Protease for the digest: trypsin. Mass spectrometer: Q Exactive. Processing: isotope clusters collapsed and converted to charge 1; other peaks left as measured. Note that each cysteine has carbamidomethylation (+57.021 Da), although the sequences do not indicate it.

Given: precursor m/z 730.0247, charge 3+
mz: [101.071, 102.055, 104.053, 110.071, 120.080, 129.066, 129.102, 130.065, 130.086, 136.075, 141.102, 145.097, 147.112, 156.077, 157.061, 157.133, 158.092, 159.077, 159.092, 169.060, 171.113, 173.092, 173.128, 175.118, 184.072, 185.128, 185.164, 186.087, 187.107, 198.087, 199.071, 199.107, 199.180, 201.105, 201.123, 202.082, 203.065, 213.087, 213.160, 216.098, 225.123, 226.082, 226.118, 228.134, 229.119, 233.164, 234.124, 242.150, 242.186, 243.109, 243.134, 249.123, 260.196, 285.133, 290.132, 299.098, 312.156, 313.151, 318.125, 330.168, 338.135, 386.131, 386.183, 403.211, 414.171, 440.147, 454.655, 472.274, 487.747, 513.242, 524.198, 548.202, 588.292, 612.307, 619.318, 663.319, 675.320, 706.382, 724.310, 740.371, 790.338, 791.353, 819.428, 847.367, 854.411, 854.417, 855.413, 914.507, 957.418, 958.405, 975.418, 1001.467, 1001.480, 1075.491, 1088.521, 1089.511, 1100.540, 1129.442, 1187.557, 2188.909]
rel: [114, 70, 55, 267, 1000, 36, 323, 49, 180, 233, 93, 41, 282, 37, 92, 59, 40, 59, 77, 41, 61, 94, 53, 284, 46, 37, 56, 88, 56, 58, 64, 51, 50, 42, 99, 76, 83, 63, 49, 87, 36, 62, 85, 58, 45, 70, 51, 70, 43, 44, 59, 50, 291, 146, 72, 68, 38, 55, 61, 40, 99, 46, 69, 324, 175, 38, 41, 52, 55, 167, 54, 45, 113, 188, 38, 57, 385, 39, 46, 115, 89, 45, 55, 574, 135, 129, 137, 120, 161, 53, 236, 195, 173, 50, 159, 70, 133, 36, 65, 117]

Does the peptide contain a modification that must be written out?
No.

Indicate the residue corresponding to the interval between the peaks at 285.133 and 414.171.
Delta = 129.038; match: glutamate (E) (residue mass 129.043).

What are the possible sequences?
FHEVVQNFVIQGDSGQPMR
Conf.: 99%

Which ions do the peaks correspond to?
y_1	175.118
y_3	403.211
y_5	588.292
y_6	675.320
y_7	790.338
y_8	847.367
y_9	975.418
y_10	1088.521
y_11	1187.557
b_2	285.133
b_3	414.171
b_4	513.242
b_5	612.307
b_6	740.371
b_7	854.417
b_8	1001.480
b_9	1100.540
y_1-NH3	158.092
y_9-H2O	957.418
y_9-NH3	958.405
a_3	386.183
int VI-CO	185.164
int QG	186.087
int EV-CO	201.123
int DS	203.065
int VI	213.160
int QP	226.118
int VQ	228.134
int EV	229.119
int IQ	242.150
int QN	243.109
imm Q	101.071
imm E	102.055
imm M	104.053
imm H	110.071
imm F	120.080

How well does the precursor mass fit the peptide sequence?
The deviation from the calculated m/z of 730.0250 is -0.4 ppm.

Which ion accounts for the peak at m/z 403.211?
m/z 403.211: y_3, the last 3 residues (PMR), charge 1+.

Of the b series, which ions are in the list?
b2, b3, b4, b5, b6, b7, b8 and b9.

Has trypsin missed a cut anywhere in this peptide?
There are none.